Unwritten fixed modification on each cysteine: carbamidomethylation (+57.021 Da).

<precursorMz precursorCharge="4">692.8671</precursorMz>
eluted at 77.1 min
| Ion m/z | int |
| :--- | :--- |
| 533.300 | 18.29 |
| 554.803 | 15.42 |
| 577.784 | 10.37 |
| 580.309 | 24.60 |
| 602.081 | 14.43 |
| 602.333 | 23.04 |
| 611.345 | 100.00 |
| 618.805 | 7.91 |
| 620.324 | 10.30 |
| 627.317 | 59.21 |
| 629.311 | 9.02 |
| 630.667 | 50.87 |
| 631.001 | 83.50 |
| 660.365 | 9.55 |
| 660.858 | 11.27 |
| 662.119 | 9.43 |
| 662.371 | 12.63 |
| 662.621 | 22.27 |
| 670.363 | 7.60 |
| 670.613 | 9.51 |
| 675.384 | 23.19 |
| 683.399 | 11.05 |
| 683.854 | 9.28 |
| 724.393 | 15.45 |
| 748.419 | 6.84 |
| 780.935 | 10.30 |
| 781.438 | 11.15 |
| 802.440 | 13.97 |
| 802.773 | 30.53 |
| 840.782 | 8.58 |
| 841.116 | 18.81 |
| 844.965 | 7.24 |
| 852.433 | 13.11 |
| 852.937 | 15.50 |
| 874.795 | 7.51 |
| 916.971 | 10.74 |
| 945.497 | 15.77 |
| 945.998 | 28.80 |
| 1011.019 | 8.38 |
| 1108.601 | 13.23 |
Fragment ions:
ion	m/z
y22 3+ isotope	802.77
y22 4+ isotope	602.33
y23 3+ isotope	841.12
b15 2+ isotope	852.94
y22 4+	602.08
y22 3+	802.44
b15 2+	852.43
y6	620.32
y23 3+	840.78
b18 2+	1011.02
y7	748.42
Top hit: FTDPAERESVKKSIDAFVKSVTGEK [probable, 90%]
Modified residues: none; Elemental formula: C122H198N32O41; Share of listed intensity explained: 21%; Backbone bonds with an ion: 5 of 24; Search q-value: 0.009; Protein match: Cyanobacterial aminoacyl-tRNA synthetase CAAD domain-containing protein (CHLRE_10g433950v5, A8IAW5); Residues: 127-151; Species: Chlamydomonas reinhardtii; Observed mass: 2767.439 Da; Stretches of unproven order: F1-T2, P4-D15, A16-V18, S20-K25

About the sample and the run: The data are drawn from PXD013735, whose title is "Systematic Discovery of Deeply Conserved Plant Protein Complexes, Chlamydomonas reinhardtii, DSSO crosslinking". The sample originates from Chlamydomonas reinhardtii. Sample conditions: run type: fraction series; strain: UTEX 90; material: whole-cell native extract; treatment: DSSO crosslinking (0.5 mM, 1 hour); extract: size exclusion chromatography fraction of native extract; fraction: SEC fraction 15. Protease for the digest: chymotrypsin. Precursors were fragmented using CID; instrument: Orbitrap Fusion Lumos.